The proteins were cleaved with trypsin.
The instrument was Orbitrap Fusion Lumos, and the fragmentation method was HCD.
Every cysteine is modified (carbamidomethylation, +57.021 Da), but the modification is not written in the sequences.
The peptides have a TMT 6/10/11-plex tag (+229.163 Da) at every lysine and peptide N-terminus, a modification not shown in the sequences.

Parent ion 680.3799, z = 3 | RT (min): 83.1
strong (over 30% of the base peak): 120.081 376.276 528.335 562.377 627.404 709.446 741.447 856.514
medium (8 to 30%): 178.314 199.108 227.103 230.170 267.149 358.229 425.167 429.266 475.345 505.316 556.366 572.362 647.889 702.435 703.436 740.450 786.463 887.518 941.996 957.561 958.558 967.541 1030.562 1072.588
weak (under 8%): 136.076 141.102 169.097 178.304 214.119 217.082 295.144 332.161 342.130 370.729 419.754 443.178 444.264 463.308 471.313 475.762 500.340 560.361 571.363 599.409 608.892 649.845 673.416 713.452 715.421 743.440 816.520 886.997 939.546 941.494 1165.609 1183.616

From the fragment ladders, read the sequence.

Precursor (3+) at m/z 680.3799: neutral mass 2038.118 Da.

y series | from C-terminus | start H2O + H+ (19.018):
y1 376.276: +357.258 = K(+229.16)
y2 475.345: +99.069 = V
y3 562.377: +87.032 = S
y4 709.446: +147.069 = F
y5 856.514: +147.068 = F
y6 957.561: +101.047 = T
y7 1072.588: +115.027 = a mass that would fit D
Last y ion to whole peptide (MH+): 966.54 = an unread stretch

b series, N-terminal residue first, counted from a proton (1.007):
b1 358.229: +357.222 = Q with the terminal +229.16
b2 429.266: +71.037 = A
b3 528.335: +99.069 = V
b4 627.404: +99.069 = V
b5 741.447: +114.043 = N
b7 967.541: +226.094 = a gap, perhaps E + P
b9 1183.616: +216.075 = a gap, perhaps D + T, or E + S

The steps fix QAVVN[gap 226.094][gap 115.027]TFFSVK, where a mass stands for residues that they leave open.

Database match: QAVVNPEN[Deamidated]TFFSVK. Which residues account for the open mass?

226.094 Da is PE, whose residues add up to 226.095.
115.027 Da is N[Deamidated], whose residues add up to 115.027.
The peptide's calculated mass is 2038.114 Da.

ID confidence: 98%
Annotation: 376.28: y1 | 475.35: y2 | 562.38: y3 | 709.45: y4 | 856.51: y5 | 957.56: y6 | 1072.59: y7 | 649.85: y9^2 | 358.23: b1 | 429.27: b2 | 528.34: b3 | 627.40: b4 | 741.45: b5 | 967.54: b7 | 1183.62: b9 | 419.75: y5-H2O^2 | 939.55: y6-H2O | 1165.61: b9-H2O | 500.34: a3 | 599.41: a4 | 713.45: a5 | 199.11: internal PE-CO | 214.12: internal VN | 217.08: internal N[Deamidated]T | 227.10: internal PE | 267.15: internal FF-CO | 295.14: internal FF | 342.13: internal PEN[Deamidated] | 443.18: internal PEN[Deamidated]T | 120.08: imm. F | 230.17: intact tag